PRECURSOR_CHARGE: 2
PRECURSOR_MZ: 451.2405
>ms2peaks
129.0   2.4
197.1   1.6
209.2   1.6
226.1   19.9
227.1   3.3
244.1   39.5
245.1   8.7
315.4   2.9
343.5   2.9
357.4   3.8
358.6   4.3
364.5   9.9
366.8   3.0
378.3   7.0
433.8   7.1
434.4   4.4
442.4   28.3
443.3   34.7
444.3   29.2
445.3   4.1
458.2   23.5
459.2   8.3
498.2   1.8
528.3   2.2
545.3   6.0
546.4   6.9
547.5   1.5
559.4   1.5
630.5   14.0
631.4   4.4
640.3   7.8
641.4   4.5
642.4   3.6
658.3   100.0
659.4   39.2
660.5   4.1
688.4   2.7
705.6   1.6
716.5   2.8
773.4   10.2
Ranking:
1. GREDSLPK - 0.99
Mass error: -0.1 ppm
Explained intensity: 69%
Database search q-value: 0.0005
Organism: Homo sapiens
Measured neutral mass: 900.466 Da
Order not fixed by the main ion series: G1-R2, P7-K8
Interpreted peaks:
  129.0 y1-H2O
  197.1 b2-NH3
  226.1 y2-H2O
  244.1 y2
  357.4 y3
  442.4 precursor-H2O++
  444.3 y4
  445.3 y4 isotope
  458.2 b4
  459.2 b4 isotope
  528.3 b5-NH3
  545.3 b5
  559.4 y5
  640.3 b6-H2O
  658.3 b6
  659.4 b6 isotope
  688.4 y6

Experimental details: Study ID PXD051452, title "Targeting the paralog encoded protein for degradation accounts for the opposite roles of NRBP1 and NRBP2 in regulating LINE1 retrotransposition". Source organism: Homo sapiens. The sample: strain: MCF-7; material: cells; extract: immunoprecipitate, in-gel trypsin digest. The protease used was trypsin. The fragment scans are low resolution (about ±0.5 m/z).